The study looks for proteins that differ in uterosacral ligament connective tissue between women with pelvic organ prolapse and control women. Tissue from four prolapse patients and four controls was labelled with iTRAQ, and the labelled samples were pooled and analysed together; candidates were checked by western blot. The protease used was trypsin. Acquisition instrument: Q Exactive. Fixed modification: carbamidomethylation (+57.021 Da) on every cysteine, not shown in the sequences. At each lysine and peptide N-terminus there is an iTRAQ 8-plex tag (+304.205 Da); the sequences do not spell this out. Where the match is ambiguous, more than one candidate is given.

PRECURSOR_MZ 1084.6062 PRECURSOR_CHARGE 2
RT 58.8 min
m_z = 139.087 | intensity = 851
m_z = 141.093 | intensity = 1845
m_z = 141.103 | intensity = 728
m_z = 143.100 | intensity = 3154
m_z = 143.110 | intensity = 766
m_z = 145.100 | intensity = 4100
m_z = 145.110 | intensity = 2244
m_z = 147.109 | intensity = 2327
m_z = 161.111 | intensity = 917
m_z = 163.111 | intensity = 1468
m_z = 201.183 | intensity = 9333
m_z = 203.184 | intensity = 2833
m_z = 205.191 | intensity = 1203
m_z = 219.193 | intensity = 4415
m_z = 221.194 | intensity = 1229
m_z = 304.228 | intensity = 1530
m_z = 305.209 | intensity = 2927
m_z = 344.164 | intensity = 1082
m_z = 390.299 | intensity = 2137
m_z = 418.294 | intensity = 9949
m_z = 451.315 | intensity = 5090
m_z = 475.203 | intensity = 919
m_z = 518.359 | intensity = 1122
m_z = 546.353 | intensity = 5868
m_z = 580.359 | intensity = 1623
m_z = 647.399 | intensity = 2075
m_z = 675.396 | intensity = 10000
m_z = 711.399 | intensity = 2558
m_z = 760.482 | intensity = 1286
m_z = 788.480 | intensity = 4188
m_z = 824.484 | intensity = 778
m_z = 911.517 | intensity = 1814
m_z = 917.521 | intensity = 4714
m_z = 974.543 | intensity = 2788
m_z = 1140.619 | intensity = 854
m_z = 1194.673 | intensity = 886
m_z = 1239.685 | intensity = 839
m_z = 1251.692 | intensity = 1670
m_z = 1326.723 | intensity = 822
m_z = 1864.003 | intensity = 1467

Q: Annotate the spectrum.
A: tag ion (305.209), a1 (390.299), b1 (418.294), y1 (451.315), a2 (518.359), b2 (546.353), y2 (580.359), a3 (647.399), b3 (675.396), y3 (711.399), a4 (760.482), b4 (788.480), y4 (824.484), y5 (911.517), b5 (917.521), b6 (974.543), b8-H2O (1140.619), y8 (1194.673), b9-H2O (1239.685), y9 (1251.692), b10-H2O (1326.723)

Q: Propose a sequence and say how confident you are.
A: LQEIEGPSVSIMEK (prob. 99%)

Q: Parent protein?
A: Collagen alpha-1(XIV) chain (COL14A1, Q05707), residues 991 to 1004.

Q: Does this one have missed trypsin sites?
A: Zero.

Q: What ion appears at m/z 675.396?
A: m/z 675.396 is b3: the first 3 residues (LQE), charge 1+.

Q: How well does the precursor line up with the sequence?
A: Taking 1084.6083 as the calculated m/z, the error equals -1.9 ppm.